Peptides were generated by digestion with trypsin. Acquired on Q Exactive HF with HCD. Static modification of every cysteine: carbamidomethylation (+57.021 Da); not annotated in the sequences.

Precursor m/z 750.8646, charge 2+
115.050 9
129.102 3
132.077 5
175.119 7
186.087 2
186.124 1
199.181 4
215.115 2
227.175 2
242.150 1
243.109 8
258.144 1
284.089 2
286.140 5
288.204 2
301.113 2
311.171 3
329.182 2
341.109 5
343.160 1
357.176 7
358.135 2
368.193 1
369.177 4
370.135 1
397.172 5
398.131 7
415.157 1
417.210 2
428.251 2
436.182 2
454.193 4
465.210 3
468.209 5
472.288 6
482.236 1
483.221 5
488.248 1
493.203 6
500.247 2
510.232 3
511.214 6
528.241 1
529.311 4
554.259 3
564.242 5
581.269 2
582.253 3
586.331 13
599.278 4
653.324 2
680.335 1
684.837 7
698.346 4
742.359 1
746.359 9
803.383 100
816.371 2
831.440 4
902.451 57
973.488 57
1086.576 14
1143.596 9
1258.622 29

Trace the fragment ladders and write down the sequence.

For precursor m/z 750.8646 and charge 2+: neutral mass 1499.715 Da.

The y ladder begins at 19.018 (water plus a proton) and is read from the C-terminus:
y1 175.119: +156.101 = R
y2 288.204: +113.085 = L/I
y4 472.288: +184.084 = maybe P + S; order not shown
y5 529.311: +57.023 = G
y6 586.331: +57.020 = G
y7 746.359: +160.028 = C(+57.02)
y8 803.383: +57.024 = G
y9 902.451: +99.068 = V
y10 973.488: +71.037 = A
y11 1086.576: +113.088 = L/I
y12 1143.596: +57.020 = G
y13 1258.622: +115.026 = perhaps D
Interval from the last y ion to the full peptide (MH+): 242.10 = maybe N + Q; order not shown

b ions, from the N-terminus, starting at a proton (1.007):
b 115.050: +114.043 = perhaps N, or G + G
b 243.109: +128.059 = Q
b 358.135: +115.026 = perhaps D
b 415.157: +57.022 = G
b 528.241: +113.084 = L/I
b 599.278: +71.037 = A
b 698.346: +99.068 = V

The steps fix <114.043>Q<115.026>GLAVGCGG<184.084>LR, where a mass stands for residues that they leave open. Any L could be I.

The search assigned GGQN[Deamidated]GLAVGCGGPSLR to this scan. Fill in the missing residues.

GG weighs 114.043, for the gap of 114.043.
N[Deamidated] weighs 115.027, for the gap of 115.026.
PS weighs 184.085, for the gap of 184.084.
Peptide mass: 1499.715 Da (calculated).

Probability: 0.99
Peaks accounted for: 175.119: y1 | 288.204: y2 | 472.288: y4 | 529.311: y5 | 586.331: y6 | 746.359: y7 | 803.383: y8 | 902.451: y9 | 973.488: y10 | 1086.576: y11 | 1143.596: y12 | 1258.622: y13 | 115.050: b2 | 243.109: b3 | 358.135: b4 | 415.157: b5 | 528.241: b6 | 599.278: b7 | 698.346: b8 | 684.837: y14-H2O^2+ | 341.109: b4-NH3 | 398.131: b5-NH3 | 510.232: b6-H2O | 511.214: b6-NH3 | 581.269: b7-H2O | 582.253: b7-NH3 | 680.335: b8-H2O | 215.115: a3 | 500.247: a6 | 742.359: precursor-NH3^2+ | 186.087: internal GQ | 242.150: internal GLA | 286.140: internal N[Deamidated]GL | 301.113: internal GQN[Deamidated] | 357.176: internal N[Deamidated]GLA